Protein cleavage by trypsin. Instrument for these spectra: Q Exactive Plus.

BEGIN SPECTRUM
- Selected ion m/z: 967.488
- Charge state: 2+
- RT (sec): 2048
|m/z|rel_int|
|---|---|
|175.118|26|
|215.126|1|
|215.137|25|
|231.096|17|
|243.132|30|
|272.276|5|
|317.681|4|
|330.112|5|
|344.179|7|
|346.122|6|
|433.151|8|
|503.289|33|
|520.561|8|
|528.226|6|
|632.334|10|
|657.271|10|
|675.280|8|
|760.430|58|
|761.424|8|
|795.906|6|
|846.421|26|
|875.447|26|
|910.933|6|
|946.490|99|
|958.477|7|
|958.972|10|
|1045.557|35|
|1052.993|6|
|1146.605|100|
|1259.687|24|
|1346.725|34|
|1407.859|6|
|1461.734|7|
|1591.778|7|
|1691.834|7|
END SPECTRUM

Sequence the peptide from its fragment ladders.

The precursor is at m/z 967.488, its charge is 2+, and its neutral mass is 1932.961 Da.

y-ion ladder, read starting at the C-terminus, from H2O plus a proton (19.018):
y1 175.118: +156.100 = R
y ion 503.289: +328.171 = an unassigned stretch
y ion 632.334: +129.045 = E
y ion 760.430: +128.096 = K
y ion 875.447: +115.017 = D
y ion 946.490: +71.043 = A
y ion 1045.557: +99.067 = V
y ion 1146.605: +101.048 = T
y ion 1259.687: +113.082 = L/I
y ion 1346.725: +87.038 = S
y ion 1461.734: +115.009 = D
y ion 1691.834: +230.100 = a mass that would fit E + T, or M + V
Intact peptide (MH+) less the final y ion: 242.13 = a mass that would fit E + L/I, or K + N

Starting from a proton (1.007), the b series reads from the N-terminus:
b2 243.132: +242.125 = a mass that would fit E + L/I, or K + N
b3 344.179: +101.047 = T
b ion 675.280: +331.101 = an unassigned stretch

Between the cleavages of b 344.179 and y 1461.734, by the precursor mass: 129.06 = E

Result: {242.125}TEDSLTVADKE{328.171}R, incomplete where a mass is shown. Mass does not tell L from I, so L stands for either.

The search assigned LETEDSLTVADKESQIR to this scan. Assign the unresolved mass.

242.125 = LE (calculated 242.127)
328.171 = SQI (calculated 328.175)
The peptide's calculated mass is 1932.964 Da.

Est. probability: 0.99
Fragment assignments: 175.12: y1, 503.29: y4, 632.33: y5, 760.43: y6, 875.45: y7, 946.49: y8, 1045.56: y9, 1146.61: y10, 1259.69: y11, 1346.73: y12, 1461.73: y13, 1691.83: y15, 846.42: y15++, 910.93: y16++, 243.13: b2, 344.18: b3, 675.28: b6, 657.27: b6-H2O, 215.14: a2, 958.48: precursor-H2O++, 958.97: precursor-NH3++, 231.10: int ET, 346.12: int TED, 433.15: int TEDS